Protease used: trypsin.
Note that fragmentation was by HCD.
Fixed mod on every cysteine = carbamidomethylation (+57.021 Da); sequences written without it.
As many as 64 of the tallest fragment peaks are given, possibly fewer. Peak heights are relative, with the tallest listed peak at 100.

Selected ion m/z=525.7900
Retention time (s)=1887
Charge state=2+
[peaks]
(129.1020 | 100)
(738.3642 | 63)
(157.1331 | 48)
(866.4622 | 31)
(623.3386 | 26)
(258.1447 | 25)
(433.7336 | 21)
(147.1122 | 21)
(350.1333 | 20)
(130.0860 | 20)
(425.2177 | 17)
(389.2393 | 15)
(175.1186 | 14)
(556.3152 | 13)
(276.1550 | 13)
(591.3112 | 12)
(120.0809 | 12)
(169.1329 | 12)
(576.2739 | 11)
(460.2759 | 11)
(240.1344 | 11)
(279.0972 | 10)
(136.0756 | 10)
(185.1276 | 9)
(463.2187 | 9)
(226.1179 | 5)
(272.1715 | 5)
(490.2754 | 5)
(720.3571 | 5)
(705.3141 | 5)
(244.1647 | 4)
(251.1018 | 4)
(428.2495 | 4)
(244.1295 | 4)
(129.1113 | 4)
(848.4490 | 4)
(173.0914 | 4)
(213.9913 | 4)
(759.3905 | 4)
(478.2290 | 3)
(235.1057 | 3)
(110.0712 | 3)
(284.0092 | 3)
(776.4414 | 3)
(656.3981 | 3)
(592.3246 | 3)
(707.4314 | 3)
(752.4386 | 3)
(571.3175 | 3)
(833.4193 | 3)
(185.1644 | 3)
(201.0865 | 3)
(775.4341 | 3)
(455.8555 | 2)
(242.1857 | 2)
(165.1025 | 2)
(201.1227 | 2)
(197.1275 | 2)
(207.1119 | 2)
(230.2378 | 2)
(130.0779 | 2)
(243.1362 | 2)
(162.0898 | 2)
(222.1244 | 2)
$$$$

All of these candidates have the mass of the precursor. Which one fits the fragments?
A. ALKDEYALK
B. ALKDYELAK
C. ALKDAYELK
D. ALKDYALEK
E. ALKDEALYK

Choice D (ALKDYALEK). Tally of matched b and y ions: 9 for A, 11 for B, 9 for C, 13 for D and 8 for E.

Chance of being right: 0.90
Assigned peaks: 129.1020 [y1-H2O]; 738.3642 [y6]; 157.1331 [a2]; 866.4622 [y7]; 623.3386 [y5]; 258.1447 [y2-H2O]; 433.7336 [y7(2+)]; 147.1122 [y1]; 350.1333 [int(DYA)]; 130.0860 [y1-NH3]; 425.2177 [y7-NH3(2+)]; 389.2393 [y3]; 276.1550 [y2]; 591.3112 [b5]; 460.2759 [y4]; 279.0972 [int(DY)]; 136.0756 [immonium Y]; 185.1276 [b2]; 463.2187 [int(DYAL)]; 490.2754 [y8(2+)]; 720.3571 [y6-H2O]; 251.1018 [int(DY-CO)]; 428.2495 [b4]; 244.1295 [int(KD)]; 848.4490 [y7-H2O]; 478.2290 [int(KDYA)]; 235.1057 [int(YA)]; 775.4341 [b7]; 242.1857 [int(LK)]; 207.1119 [int(YA-CO)]